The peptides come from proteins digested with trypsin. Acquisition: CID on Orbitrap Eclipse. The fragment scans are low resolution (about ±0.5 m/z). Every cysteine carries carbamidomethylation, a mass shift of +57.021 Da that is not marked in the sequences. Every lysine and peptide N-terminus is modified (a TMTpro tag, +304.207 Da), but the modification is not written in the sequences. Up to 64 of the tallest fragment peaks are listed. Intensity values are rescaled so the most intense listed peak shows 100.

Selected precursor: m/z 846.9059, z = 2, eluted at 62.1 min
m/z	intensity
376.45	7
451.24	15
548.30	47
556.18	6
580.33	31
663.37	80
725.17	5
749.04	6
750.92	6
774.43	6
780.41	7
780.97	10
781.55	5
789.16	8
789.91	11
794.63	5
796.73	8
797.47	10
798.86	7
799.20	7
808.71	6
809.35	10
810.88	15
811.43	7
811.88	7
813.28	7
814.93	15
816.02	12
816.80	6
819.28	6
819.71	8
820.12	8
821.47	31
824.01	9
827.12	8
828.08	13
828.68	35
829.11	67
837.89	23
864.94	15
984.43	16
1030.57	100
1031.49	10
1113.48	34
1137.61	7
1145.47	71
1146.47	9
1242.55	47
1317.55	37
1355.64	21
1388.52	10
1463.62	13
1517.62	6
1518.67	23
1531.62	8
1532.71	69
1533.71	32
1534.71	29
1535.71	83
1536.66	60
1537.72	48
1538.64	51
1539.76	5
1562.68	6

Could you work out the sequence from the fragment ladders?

Precursor neutral mass is 1691.797 Da (m/z 846.9059, charge state 2+).

Take water plus a proton (19.018) as the start and read the y series from the C-terminus:
y ion 451.24: +432.22 = a mass that would fit K(+304.21)
y ion 580.33: +129.09 = E
y ion 1030.57: +450.24 = a gap, left open
y ion 1145.47: +114.90 = D
y ion 1317.55: +172.08 = a gap that may be A + T, or D + G (this step gives no order)
Remainder from the last y ion to MH+: 375.25 = A with the terminal +304.21

b series read N-terminus first; origin at a proton (1.007):
b1 376.45: +375.44 = A with the terminal +304.21
b3 548.30: +171.85 = a gap that may be A + T, or D + G (this step gives no order)
b4 663.37: +115.07 = D
b6 821.47: +158.10 = a gap that may be A + S, or G + T (this step gives no order)
b7 984.43: +162.96 = Y
b8 1113.48: +129.05 = E
b9 1242.55: +129.07 = E
b10 1355.64: +113.09 = L/I
b11 1518.67: +163.03 = Y
Whole peptide (MH+, less water) minus the last b ion: 156.12 = R

Sequence with mass gaps: A<171.85>D<158.10>YEELYR. Any L could be I.

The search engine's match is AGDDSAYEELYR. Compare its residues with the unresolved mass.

GD weighs 172.048, for the gap of 171.85.
SA weighs 158.069, for the gap of 158.10.
Its calculated mass is 1691.796 Da, and the precursor gives 1691.797.

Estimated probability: 0.99
What each peak is:
* 376.45 = b1
* 451.24 = y3
* 548.30 = b3
* 580.33 = y4
* 663.37 = b4
* 821.47 = b6
* 837.89 = prec-H2O++
* 984.43 = b7
* 1030.57 = y8
* 1031.49 = y8 M+1
* 1113.48 = b8
* 1145.47 = y9
* 1146.47 = y9 M+1
* 1242.55 = b9
* 1317.55 = y11
* 1355.64 = b10
* 1518.67 = b11